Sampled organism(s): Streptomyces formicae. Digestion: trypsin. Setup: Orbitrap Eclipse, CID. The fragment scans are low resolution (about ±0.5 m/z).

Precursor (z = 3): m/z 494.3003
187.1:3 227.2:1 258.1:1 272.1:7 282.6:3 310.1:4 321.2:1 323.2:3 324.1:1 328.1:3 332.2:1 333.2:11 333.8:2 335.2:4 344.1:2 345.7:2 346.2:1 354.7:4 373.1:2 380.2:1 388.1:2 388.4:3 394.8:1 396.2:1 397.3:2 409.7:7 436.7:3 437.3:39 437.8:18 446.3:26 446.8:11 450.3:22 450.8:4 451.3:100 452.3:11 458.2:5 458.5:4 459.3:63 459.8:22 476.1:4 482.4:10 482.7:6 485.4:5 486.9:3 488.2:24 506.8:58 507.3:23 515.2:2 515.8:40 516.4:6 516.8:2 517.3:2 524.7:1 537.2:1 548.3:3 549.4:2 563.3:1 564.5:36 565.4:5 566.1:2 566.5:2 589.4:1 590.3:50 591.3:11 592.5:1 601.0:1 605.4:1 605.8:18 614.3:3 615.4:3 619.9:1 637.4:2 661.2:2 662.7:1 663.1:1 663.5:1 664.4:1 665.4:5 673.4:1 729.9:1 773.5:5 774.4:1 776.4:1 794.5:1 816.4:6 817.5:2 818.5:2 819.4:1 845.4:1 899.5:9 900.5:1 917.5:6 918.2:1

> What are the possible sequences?
[+304.2071]-GEVPETLK[+304.2071] - very strong, 99%

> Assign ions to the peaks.
451.3  y1
564.5  y2
665.4  y3
333.2  y3²⁺
446.3  y5²⁺
590.3  b3
816.4  b5
917.5  b6
459.3  b6²⁺
515.8  b7²⁺
437.3  y5-H2O²⁺
899.5  b6-H2O
450.3  b6-H2O²⁺
506.8  b7-H2O²⁺
488.2  precursor-H2O³⁺
452.3  y1 iso1
565.4  y2 iso1
591.3  b3 iso1
817.5  b5 iso1
900.5  b6-H2O iso1

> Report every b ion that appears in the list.
b3, b5, b6 and b7.

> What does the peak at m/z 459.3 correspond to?
That peak, m/z 459.3, is b6²⁺: the first 6 residues (GEVPET), charge 2+.

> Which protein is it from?
ATP-dependent Clp protease ATP-binding subunit (J4032_02715, A0ABY3WDC2), residues 233 to 240 (not unique: other genes encoding it, 1).